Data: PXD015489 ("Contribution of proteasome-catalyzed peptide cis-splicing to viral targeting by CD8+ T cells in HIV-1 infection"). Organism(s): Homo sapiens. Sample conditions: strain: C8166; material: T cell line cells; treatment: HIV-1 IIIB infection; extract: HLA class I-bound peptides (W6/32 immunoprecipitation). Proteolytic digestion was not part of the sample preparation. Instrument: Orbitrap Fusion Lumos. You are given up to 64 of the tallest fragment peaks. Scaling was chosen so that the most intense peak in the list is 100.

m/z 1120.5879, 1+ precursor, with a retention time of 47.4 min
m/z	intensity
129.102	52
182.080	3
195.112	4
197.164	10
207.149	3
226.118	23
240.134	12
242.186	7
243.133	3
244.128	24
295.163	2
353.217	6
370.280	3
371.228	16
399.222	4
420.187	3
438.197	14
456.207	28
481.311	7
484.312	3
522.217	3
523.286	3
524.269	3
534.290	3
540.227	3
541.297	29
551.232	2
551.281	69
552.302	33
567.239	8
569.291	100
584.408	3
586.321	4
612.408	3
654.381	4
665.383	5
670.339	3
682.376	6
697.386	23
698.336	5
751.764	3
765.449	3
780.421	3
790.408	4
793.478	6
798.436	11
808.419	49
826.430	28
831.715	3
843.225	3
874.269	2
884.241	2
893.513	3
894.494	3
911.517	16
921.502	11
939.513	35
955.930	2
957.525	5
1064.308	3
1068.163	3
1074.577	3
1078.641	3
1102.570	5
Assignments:
- 182.08: y1
- 295.16: y2
- 552.30: y4
- 665.38: y5
- 793.48: y6
- 456.21: b4
- 569.29: b5
- 697.39: b6
- 826.43: b7
- 939.51: b8
- 534.29: y4-H2O
- 438.20: b4-H2O
- 551.28: b5-H2O
- 808.42: b7-H2O
- 921.50: b8-H2O
- 541.30: a5
- 798.44: a7
- 911.52: a8
- 1102.57: p-H2O
- 242.19: internal KL
- 243.13: internal EL
- 244.13: internal DK
- 353.22: internal LKE-H2O
- 370.28: internal KLK
- 371.23: internal LKE
- 484.31: internal LKEL
Assignment: [Gln->pyro-Glu]-QTDKLKELY - 99%
Modified residues: cyclisation to pyroglutamate on the N-terminus; Formula: C51H81N11O17; Share of listed intensity explained: 71%; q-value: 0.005; Protein match: Signal recognition particle subunit SRP72 (SRP72, O76094); Position in protein: 107-115; Neutral mass: 1119.581 Da; Residues whose order the peaks leave open: Q1-D3